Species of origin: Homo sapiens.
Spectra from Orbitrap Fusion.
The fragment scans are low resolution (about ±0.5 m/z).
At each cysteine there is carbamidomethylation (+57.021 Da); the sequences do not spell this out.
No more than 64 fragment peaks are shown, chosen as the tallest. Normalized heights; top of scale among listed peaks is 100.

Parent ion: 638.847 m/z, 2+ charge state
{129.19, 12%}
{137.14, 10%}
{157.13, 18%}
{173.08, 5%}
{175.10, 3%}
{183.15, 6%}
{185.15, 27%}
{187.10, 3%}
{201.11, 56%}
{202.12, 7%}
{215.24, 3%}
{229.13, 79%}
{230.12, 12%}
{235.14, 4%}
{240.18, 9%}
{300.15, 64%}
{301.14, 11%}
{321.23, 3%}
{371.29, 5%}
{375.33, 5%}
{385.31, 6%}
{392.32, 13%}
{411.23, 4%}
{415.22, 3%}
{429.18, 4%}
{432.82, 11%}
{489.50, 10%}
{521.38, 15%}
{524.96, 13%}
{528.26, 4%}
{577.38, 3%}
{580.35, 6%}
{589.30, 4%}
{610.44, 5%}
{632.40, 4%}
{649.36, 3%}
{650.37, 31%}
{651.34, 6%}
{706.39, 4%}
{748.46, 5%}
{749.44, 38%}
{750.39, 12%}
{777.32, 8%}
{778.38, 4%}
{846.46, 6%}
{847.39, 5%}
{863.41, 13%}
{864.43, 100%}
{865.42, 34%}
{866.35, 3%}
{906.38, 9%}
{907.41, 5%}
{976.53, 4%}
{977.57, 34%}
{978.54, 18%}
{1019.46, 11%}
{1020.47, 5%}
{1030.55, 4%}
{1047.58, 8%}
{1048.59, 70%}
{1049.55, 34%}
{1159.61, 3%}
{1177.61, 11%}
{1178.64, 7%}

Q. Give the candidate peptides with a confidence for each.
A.
- VEAIDVEEAK[Label:13C(6)15N(2)]R[Label:13C(6)15N(4)]: 0.99

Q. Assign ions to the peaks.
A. 185.15 y1; 201.11 a2; 229.13 b2; 300.15 b3; 321.23 y2; 385.31 a4; 392.32 y3; 432.82 y7(2+); 489.50 y8(2+); 521.38 y4; 524.96 y9(2+); 528.26 b5; 589.30 y10(2+); 632.40 y5-18; 650.37 y5; 651.34 y5 isotope; 749.44 y6; 750.39 y6 isotope; 846.46 y7-18; 864.43 y7; 865.42 y7 isotope; 977.57 y8; 978.54 y8 isotope; 1030.55 y9-18; 1048.59 y9; 1049.55 y9 isotope; 1159.61 y10-18; 1177.61 y10; 1178.64 y10 isotope